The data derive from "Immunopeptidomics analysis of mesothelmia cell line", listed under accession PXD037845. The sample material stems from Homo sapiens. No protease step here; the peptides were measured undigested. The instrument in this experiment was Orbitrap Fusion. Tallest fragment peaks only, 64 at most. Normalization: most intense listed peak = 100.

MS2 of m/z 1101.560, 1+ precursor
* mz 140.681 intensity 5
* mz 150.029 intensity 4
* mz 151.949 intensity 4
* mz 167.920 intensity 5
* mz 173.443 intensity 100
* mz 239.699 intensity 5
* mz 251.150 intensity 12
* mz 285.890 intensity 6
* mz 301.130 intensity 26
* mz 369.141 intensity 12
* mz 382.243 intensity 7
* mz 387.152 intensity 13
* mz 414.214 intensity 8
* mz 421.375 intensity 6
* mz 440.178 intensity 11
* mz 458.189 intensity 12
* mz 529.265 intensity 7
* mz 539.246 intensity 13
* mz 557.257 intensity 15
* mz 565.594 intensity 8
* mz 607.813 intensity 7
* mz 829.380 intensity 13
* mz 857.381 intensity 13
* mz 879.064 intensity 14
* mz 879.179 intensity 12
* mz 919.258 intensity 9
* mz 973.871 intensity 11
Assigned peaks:
382.24 → y3
387.15 → b3
414.21 → YHL internal
440.18 → b4-H2O
458.19 → b4
529.27 → a5
539.25 → b5-H2O
557.26 → b5
829.38 → a7
857.38 → b7
What it could be:
* EEQAVYHLL (99%)
PTMs: none
Intensity explained: 31%
Bond coverage: 5 of 8
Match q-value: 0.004
Protein match: Protocadherin Fat 1 (FAT1, Q14517)
Organism: Homo sapiens
Measured neutral mass: 1100.553 Da
Order not shown by the fragments: E1-Q3